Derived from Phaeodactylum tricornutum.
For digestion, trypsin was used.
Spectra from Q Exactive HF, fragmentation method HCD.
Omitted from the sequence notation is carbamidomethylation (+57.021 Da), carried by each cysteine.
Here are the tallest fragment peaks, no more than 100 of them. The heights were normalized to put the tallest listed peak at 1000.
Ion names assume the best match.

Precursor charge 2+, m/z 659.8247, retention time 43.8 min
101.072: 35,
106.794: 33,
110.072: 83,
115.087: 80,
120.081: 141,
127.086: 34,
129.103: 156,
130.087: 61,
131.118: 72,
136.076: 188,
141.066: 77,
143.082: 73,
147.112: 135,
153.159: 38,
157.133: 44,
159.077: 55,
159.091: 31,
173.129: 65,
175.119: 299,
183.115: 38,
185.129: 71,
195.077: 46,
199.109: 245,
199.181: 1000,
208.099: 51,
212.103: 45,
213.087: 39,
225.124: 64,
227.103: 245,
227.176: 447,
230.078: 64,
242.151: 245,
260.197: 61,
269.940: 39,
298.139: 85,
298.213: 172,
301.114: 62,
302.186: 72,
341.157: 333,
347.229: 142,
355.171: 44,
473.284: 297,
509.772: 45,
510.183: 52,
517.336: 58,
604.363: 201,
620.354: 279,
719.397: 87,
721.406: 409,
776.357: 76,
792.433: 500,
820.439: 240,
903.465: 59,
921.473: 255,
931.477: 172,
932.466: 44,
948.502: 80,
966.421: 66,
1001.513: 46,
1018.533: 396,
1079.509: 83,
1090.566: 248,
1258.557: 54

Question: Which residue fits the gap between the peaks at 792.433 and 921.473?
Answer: The difference is 129.040, which corresponds to glutamate (E), residue mass 129.043.

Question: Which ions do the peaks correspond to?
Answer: 120.081 = imm. F, 159.077 = a2, 175.119 = y1, 242.151 = int GIA, 298.139 = int PEA, 301.114 = b3, 473.284 = y5, 509.772 = y10^2+, 510.183 = b5-NH3, 620.354 = y6, 721.406 = y7, 792.433 = y8, 903.465 = y9-H2O, 921.473 = y9, 1001.513 = y10-NH3, 1018.533 = y10

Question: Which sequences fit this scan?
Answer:
  ADNPEATFGGIAR (prob. 0.99)

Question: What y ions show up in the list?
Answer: y1, y5, y6, y7, y8, y9 and y10.

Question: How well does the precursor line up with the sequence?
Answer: theoretical_mz=659.8229; error=+2.7 ppm.

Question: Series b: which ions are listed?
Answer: b3.